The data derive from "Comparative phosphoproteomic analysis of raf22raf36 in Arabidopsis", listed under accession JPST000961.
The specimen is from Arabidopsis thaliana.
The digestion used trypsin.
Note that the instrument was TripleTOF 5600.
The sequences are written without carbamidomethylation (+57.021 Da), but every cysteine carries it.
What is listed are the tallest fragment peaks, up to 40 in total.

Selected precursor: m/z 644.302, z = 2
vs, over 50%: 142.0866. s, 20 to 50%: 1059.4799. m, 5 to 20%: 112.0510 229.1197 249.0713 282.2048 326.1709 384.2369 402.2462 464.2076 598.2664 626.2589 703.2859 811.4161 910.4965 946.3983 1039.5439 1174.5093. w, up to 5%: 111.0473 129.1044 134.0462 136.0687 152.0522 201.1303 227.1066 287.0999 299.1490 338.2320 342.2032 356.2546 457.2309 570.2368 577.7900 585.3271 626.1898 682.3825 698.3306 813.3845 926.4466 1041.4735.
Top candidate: IDLDKPEVEDD
Match probability: 0.99
Molecular formula: C54H86N12O24
Theoretical neutral mass: 1286.5878 Da
Matched intensity: 35%
Bond coverage: 10 of 10
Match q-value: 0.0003
Termini: one end was not made by the enzyme
Order not shown by the fragments: none
What each peak is: y1 at 134.0462; b2 at 229.1197; y2 at 249.0713; int. PEV at 326.1709; b3 at 342.2032; b4 at 457.2309; b10²⁺ at 577.7900; b5 at 585.3271; b6 at 682.3825; y6 at 703.2859; b7 at 811.4161; b8 at 910.4965; y8 at 946.3983; b9 at 1039.5439; y9-H2O at 1041.4735; y9 at 1059.4799; y10 at 1174.5093